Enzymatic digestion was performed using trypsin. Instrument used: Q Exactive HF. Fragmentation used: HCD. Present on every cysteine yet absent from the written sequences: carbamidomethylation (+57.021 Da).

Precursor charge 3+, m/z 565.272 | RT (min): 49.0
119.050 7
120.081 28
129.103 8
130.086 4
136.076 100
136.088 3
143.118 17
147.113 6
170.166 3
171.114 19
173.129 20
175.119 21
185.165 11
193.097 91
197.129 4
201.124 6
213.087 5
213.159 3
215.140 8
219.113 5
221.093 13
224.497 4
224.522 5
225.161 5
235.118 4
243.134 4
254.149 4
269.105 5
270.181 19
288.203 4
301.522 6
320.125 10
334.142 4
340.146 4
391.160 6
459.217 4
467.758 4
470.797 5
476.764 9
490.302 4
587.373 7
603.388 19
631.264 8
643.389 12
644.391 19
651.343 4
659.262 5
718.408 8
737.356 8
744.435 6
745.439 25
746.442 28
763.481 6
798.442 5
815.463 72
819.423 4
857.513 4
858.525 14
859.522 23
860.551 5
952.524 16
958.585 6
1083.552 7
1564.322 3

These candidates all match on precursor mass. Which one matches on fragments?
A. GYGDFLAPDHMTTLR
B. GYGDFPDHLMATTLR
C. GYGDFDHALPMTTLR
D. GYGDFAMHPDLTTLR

Candidate D: GYGDFAMHPDLTTLR. b and y ion matches: 6 for A, 6 for B, 6 for C and 12 for D.

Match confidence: 0.99
Identified fragments:
- 175.119: y(1)
- 288.203: y(2)
- 490.302: y(4)
- 603.388: y(5)
- 718.408: y(6)
- 815.463: y(7)
- 952.524: y(8)
- 476.764: y(8)(2+)
- 1083.552: y(9)
- 651.343: y(11)(2+)
- 737.356: y(13)(2+)
- 221.093: b(2)
- 798.442: y(7)-17
- 467.758: y(8)-18(2+)
- 193.097: a(2)
- 197.129: internal-LT-18
- 213.087: internal-PD
- 215.140: internal-LT
- 219.113: internal-FA
- 235.118: internal-HP
- 269.105: internal-MH
- 320.125: internal-GDF
- 334.142: internal-DFA
- 340.146: internal-AMH
- 391.160: internal-GDFA
- 120.081: immonium F
- 136.076: immonium Y